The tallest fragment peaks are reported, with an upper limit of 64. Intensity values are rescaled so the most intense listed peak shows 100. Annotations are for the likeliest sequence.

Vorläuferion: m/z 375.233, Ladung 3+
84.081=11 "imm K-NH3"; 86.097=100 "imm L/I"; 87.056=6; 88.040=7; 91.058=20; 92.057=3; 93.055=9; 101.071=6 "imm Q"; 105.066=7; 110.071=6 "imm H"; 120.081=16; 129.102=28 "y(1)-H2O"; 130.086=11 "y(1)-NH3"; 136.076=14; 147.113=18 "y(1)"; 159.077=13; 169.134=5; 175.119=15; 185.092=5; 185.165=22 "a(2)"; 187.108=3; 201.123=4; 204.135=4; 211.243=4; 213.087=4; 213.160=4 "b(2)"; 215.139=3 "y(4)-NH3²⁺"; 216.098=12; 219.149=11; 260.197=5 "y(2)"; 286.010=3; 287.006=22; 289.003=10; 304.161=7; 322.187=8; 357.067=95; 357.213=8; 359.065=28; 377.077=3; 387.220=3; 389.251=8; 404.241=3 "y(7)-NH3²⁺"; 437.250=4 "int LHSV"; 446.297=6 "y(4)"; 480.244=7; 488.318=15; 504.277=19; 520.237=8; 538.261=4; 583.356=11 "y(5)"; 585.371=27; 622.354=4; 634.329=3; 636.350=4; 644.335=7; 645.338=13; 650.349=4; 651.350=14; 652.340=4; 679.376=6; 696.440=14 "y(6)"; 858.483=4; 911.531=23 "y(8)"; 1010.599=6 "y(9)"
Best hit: IVSQLHSVLK
Confidence: firm, 99%
Monoisotopic mass: 1122.6761 Da | Intensity explained: 36% | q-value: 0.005 | From protein: DUF373 family protein (NCAV_0927, A0A2K5AR73) | Neutral mass: 1122.677 Da | Residues whose order the peaks leave open: S3-Q4, S7-V8

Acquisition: The analysed material came from Candidatus Nitrosocaldus cavascurensis. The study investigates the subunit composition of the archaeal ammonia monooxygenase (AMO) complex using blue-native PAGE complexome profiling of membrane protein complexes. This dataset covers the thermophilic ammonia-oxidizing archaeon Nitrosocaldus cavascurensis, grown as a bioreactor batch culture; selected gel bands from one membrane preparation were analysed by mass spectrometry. Recorded for this sample: material: cell membrane fraction; medium: freshwater medium with 1 mM ammonium chloride and 1 mM pyruvate; setting: bioreactor batch culture at 68 °C, pH 7.0; extract: n-dodecyl-beta-D-maltoside solubilized membrane proteins, blue-native PAGE gel bands. The proteins were cleaved with trypsin. Instrument | Q Exactive HF. Note that fragments of known charge are reported as if singly charged.